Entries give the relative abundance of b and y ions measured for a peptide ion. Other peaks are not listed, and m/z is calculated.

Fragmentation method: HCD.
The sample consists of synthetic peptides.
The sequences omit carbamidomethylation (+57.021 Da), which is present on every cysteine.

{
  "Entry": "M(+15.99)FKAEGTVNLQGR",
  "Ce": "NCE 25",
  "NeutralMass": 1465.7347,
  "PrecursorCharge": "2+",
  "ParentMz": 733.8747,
  "mzs": [175.119, 232.140, 295.111, 360.199, 423.206, 494.243, 586.823, 587.326, 623.286, 686.394, 844.464, 973.506, 1044.543, 1107.550, 1172.638],
  "intensities": [150, 84, 319, 106, 143, 235, 612, 448, 340, 106, 643, 498, 1000, 89, 112],
  "assignment": ["y(1)", "y(2)", "b(2)", "y(3)", "b(3)", "b(4)", "y(11)^2", "y(5)", "b(5)", "y(6)", "y(8)", "y(9)", "y(10)", "b(10)", "y(11)"]
}

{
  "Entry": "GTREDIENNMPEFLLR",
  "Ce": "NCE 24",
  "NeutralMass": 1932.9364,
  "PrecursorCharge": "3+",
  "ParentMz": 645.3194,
  "mzs": [175.119, 288.203, 387.729, 401.190, 401.287, 453.249, 458.212, 515.233, 548.355, 559.247, 580.754, 672.331, 677.398, 767.336, 774.451, 801.374, 905.491, 915.417, 1019.534, 1029.460, 1160.500],
  "intensities": [37, 18, 273, 9, 21, 38, 34, 283, 49, 23, 192, 44, 47, 9, 1000, 80, 63, 51, 22, 182, 99],
  "assignment": ["y(1)", "y(2)", "y(6)^2", "b(7)^2", "y(3)", "y(7)^2", "b(8)^2", "b(9)^2", "y(4)", "b(5)", "b(10)^2", "b(6)", "y(5)", "b(13)^2", "y(6)", "b(7)", "y(7)", "b(8)", "y(8)", "b(9)", "b(10)"]
}

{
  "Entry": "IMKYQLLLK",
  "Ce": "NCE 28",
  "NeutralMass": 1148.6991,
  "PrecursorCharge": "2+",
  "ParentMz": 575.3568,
  "mzs": [147.113, 245.132, 260.197, 373.227, 373.281, 389.220, 445.762, 453.295, 486.365, 518.815, 536.290, 614.424, 664.349, 777.487, 890.517, 905.582, 1003.601, 1036.622],
  "intensities": [209, 161, 192, 19, 59, 15, 20, 759, 76, 638, 69, 126, 42, 796, 187, 1000, 70, 325],
  "assignment": ["y(1)", "b(2)", "y(2)", "b(3)", "y(3)", "b(6)^2", "b(7)^2", "y(7)^2", "y(4)", "y(8)^2", "b(4)", "y(5)", "b(5)", "y(6)", "b(7)", "y(7)", "b(8)", "y(8)"]
}

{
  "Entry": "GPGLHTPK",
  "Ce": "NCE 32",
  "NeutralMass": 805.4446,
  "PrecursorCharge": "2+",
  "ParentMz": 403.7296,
  "mzs": [147.113, 155.081, 212.103, 231.627, 241.640, 244.166, 282.150, 325.187, 326.692, 345.213, 375.219, 462.246, 482.272, 563.294, 595.356, 652.378, 660.346, 749.430],
  "intensities": [263, 597, 414, 7, 43, 853, 7, 43, 71, 414, 854, 199, 234, 157, 128, 1000, 34, 24],
  "assignment": ["y(1)", "b(2)", "b(3)", "b(5)^2", "y(4)^2", "y(2)", "b(6)^2", "b(4)", "y(6)^2", "y(3)", "y(7)^2", "b(5)", "y(4)", "b(6)", "y(5)", "y(6)", "b(7)", "y(7)"]
}

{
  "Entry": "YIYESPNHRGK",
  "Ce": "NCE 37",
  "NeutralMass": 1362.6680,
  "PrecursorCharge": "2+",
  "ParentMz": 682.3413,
  "mzs": [147.113, 204.134, 277.155, 306.172, 354.699, 360.235, 398.215, 440.218, 462.736, 497.294, 544.268, 569.261, 600.810, 611.337, 708.390, 795.422, 867.388, 924.465, 1087.528, 1200.612],
  "intensities": [19, 48, 576, 11, 138, 94, 199, 65, 28, 134, 207, 22, 49, 93, 745, 855, 24, 491, 1000, 39],
  "assignment": ["y(1)", "y(2)", "b(2)", "y(5)^2", "y(6)^2", "y(3)", "y(7)^2", "b(3)", "y(8)^2", "y(4)", "y(9)^2", "b(4)", "y(10)^2", "y(5)", "y(6)", "y(7)", "b(7)", "y(8)", "y(9)", "y(10)"]
}

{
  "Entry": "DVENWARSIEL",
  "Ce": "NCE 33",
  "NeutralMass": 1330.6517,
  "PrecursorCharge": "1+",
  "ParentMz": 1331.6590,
  "mzs": [215.103, 344.145, 458.188, 617.362, 644.267, 688.399, 715.305, 871.406, 874.478, 958.438, 988.521, 1071.522, 1200.564, 1216.632],
  "intensities": [89, 105, 268, 100, 257, 100, 92, 355, 128, 124, 561, 59, 336, 1000],
  "assignment": ["b(2)", "b(3)", "b(4)", "y(5)", "b(5)", "y(6)", "b(6)", "b(7)", "y(7)", "b(8)", "y(8)", "b(9)", "b(10)", "y(10)"]
}

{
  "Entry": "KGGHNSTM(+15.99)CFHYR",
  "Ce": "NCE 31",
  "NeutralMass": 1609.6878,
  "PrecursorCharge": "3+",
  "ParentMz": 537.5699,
  "mzs": [175.119, 238.124, 291.143, 338.182, 341.667, 380.204, 391.674, 415.185, 465.191, 475.241, 495.200, 515.715, 616.253, 622.310, 637.264, 684.782, 741.804, 782.340, 829.362, 929.376],
  "intensities": [567, 384, 291, 607, 389, 343, 259, 250, 411, 1000, 660, 353, 297, 707, 491, 421, 748, 801, 481, 275],
  "assignment": ["y(1)", "y(3)^2", "b(6)^2", "y(2)", "b(7)^2", "b(4)", "y(5)^2", "b(8)^2", "y(6)^2", "y(3)", "b(9)^2", "y(7)^2", "y(9)^2", "y(4)", "b(11)^2", "y(10)^2", "y(12)^2", "y(5)", "b(8)", "y(6)"]
}